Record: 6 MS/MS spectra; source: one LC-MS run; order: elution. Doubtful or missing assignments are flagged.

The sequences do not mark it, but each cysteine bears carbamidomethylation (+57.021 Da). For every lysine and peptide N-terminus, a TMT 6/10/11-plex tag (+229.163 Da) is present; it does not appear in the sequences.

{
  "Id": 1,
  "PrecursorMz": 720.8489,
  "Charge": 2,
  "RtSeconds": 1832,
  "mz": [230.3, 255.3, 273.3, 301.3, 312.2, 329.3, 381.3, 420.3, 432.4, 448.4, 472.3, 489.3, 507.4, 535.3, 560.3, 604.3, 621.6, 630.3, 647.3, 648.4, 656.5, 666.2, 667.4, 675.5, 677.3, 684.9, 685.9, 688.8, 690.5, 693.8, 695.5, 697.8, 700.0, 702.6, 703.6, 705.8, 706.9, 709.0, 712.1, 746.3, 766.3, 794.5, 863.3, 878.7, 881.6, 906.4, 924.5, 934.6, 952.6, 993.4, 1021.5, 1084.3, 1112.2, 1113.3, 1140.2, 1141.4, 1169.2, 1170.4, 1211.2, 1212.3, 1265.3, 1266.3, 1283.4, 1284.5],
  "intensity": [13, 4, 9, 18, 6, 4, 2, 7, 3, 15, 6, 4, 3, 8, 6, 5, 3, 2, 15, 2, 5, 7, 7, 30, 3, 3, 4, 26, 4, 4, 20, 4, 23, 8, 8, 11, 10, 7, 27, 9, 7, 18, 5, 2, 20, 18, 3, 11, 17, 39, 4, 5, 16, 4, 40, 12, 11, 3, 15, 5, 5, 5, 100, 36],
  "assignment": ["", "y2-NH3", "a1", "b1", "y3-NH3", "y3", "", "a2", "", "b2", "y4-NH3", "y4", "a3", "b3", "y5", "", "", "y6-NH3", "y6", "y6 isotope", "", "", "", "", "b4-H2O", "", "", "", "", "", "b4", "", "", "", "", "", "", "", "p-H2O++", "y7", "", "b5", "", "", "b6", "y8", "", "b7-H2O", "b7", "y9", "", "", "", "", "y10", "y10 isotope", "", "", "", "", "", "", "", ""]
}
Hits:
1. AFSCVSACGPR (almost certain)
PTMs: only the fixed ones; Calculated monoisotopic mass: 1439.6852 Da

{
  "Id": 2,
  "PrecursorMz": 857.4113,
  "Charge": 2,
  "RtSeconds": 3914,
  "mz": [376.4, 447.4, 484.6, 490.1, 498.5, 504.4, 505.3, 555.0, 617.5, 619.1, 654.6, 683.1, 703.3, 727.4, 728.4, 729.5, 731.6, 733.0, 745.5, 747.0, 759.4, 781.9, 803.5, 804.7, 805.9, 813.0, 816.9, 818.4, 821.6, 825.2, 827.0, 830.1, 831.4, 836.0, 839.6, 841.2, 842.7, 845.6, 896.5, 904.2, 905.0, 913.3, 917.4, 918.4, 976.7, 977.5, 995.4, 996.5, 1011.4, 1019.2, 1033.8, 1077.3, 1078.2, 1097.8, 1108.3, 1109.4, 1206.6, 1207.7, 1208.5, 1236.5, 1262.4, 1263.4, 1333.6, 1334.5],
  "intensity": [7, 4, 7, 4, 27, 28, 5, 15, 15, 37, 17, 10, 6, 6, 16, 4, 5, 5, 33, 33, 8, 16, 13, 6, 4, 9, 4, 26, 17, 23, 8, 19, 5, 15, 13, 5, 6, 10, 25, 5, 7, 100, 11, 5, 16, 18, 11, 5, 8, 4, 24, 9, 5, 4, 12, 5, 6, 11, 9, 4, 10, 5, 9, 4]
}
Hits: not identified

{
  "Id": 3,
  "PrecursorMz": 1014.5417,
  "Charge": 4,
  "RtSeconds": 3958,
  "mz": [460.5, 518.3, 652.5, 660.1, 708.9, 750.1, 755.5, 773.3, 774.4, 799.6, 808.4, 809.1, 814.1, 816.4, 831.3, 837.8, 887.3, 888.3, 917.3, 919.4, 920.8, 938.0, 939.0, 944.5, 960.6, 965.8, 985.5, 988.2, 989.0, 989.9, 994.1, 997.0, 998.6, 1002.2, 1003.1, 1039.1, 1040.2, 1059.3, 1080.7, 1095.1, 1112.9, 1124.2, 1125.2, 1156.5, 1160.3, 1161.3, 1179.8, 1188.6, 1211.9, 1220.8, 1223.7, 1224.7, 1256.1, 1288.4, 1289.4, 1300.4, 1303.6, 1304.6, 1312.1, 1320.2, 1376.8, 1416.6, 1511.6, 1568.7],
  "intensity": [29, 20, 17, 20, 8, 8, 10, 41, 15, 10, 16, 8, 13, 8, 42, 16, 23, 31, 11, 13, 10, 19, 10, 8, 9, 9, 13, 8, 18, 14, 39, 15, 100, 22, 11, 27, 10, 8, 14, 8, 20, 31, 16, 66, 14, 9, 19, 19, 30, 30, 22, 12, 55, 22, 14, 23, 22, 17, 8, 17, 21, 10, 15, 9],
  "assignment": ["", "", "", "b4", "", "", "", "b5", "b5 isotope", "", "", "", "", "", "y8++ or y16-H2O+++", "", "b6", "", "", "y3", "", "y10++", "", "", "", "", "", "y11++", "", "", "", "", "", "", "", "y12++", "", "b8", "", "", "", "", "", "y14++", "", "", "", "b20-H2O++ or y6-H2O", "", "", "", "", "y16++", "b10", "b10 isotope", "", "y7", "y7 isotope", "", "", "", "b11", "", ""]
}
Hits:
1. NTNTINN(+0.98)GTQQQAQSM(+15.99)TTTIKPGDDWKK via the M+1 peak (about even)
2. NTNTIN(+0.98)NGTQQQAQSM(+15.99)TTTIKPGDDWKK via the M+1 peak (less likely)
3. N(+0.98)TNTINNGTQQQAQSM(+15.99)TTTIKPGDDWKK via the M+1 peak (less likely)
4. NTN(+0.98)TINNGTQQQAQSM(+15.99)TTTIKPGDDWKK via the M+1 peak (less likely)

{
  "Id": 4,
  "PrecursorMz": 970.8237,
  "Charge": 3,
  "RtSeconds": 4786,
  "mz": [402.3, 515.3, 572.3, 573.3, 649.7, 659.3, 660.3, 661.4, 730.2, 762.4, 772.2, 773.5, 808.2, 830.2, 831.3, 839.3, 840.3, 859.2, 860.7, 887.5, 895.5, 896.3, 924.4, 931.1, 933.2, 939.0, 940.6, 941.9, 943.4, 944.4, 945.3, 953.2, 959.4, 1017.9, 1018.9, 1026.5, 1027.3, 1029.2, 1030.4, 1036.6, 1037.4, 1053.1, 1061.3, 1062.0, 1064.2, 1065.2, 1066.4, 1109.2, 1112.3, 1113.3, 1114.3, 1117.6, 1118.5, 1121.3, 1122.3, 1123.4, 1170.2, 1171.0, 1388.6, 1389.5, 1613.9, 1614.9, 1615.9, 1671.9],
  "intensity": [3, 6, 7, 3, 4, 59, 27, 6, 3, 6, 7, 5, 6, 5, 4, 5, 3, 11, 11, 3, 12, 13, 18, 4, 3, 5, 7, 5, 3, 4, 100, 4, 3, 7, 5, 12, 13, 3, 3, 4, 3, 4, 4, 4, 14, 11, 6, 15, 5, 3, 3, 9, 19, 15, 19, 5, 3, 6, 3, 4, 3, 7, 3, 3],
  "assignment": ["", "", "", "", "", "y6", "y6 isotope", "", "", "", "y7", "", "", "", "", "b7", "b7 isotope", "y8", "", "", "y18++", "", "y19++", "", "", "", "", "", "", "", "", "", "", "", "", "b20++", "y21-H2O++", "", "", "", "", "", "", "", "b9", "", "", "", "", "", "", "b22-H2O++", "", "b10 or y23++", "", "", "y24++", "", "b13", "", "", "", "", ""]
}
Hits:
1. GDIGPP(+15.99)GPQGPP(+15.99)GPQGPNGLSIP(+15.99)GEQGR (less likely)

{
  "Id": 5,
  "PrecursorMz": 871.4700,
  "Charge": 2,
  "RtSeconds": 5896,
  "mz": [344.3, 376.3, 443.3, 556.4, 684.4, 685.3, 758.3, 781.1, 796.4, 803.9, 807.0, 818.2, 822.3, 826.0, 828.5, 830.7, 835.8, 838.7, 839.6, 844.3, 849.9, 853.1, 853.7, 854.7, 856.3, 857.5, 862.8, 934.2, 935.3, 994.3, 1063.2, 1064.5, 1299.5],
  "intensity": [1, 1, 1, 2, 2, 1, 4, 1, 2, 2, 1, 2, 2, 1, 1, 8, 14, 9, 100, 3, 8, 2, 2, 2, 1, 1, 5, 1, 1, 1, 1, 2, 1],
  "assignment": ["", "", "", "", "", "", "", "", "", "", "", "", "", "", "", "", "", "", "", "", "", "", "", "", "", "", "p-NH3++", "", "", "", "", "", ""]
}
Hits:
1. NVIQHLEM(+15.99)ELNR via the M+1 peak (more likely than not)

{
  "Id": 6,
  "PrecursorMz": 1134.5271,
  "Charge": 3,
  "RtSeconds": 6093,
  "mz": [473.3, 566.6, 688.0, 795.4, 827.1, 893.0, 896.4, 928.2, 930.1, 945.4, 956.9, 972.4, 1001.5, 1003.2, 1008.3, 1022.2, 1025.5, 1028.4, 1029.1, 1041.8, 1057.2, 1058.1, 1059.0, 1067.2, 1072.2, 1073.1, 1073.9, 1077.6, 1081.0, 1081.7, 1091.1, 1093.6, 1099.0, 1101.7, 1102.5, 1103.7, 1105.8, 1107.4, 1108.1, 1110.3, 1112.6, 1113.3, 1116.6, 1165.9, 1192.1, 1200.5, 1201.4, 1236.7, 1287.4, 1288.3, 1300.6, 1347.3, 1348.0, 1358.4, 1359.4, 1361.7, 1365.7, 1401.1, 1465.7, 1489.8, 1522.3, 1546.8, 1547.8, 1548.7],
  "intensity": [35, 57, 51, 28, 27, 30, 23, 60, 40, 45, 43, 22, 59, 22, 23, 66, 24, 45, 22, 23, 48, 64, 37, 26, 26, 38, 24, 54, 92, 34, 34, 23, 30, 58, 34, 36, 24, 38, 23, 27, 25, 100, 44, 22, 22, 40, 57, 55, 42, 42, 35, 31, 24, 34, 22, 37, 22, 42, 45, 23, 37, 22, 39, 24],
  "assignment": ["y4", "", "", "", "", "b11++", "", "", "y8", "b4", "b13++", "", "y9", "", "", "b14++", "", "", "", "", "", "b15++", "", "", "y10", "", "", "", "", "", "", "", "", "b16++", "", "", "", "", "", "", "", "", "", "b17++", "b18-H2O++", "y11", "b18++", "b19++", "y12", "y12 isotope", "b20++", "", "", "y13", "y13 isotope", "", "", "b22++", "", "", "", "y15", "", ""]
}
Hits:
1. KQDDADQ(+0.98)DMM(+15.99)MAGMASQAAQEAEINAR (less likely)
2. KQDDADQ(+0.98)DM(+15.99)MMAGMASQAAQEAEINAR (less likely)
3. KQ(+0.98)DDADQDM(+15.99)MMAGMASQAAQEAEINAR (less likely)
4. KQDDADQ(+0.98)DMMM(+15.99)AGMASQAAQEAEINAR (less likely)

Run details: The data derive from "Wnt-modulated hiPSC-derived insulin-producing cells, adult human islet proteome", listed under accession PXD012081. The material is from Homo sapiens. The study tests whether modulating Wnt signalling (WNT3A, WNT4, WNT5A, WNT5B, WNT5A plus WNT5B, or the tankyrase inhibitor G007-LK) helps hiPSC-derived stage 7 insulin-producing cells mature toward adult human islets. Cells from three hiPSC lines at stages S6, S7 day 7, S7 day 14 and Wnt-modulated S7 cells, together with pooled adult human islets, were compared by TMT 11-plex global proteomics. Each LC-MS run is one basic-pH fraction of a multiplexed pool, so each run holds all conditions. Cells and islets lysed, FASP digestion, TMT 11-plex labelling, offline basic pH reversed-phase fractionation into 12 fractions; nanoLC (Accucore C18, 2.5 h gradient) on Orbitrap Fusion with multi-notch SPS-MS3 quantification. The sample: run type: fraction series; material: hiPSC-derived pancreatic endocrine cells and adult pancreatic islets (mixed in TMT pool); extract: basic pH reversed-phase peptide fraction. The peptides result from digestion with trypsin. Fragmentation: CID; instrument: Orbitrap Fusion. The fragment scans are low resolution (about ±0.5 m/z).